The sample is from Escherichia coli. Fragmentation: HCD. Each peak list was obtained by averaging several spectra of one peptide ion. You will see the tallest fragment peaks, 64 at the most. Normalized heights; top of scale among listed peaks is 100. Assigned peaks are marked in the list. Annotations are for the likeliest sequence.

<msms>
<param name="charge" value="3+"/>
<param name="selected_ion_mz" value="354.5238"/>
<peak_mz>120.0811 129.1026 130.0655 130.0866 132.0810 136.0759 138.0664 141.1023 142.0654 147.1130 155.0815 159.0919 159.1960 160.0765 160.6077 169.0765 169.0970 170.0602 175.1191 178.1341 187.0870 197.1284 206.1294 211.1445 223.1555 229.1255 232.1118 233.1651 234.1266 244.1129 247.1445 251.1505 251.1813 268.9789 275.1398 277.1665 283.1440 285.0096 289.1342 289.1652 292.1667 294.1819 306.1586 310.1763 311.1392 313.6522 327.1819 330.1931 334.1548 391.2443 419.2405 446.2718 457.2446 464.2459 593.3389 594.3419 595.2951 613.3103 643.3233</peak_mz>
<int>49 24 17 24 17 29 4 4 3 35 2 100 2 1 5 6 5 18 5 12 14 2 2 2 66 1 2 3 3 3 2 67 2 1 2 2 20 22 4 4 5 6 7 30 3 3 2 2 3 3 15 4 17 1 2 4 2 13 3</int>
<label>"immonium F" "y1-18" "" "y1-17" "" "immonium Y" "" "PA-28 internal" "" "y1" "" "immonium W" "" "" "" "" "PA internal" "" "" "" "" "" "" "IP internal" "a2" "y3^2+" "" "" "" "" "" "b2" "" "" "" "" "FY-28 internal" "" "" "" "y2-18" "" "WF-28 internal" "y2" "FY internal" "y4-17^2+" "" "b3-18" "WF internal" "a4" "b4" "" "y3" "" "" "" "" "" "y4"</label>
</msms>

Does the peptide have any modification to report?
The answer is no.

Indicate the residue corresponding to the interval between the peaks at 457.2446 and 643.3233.
Subtraction gives 186.0787, which matches the residue mass of tryptophan (W) (186.0793).

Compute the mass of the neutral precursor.
The value is 1060.550 Da, the product of (m/z − 1.00728) and 3.

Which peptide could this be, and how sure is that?
1) HIPAWFYK	0.99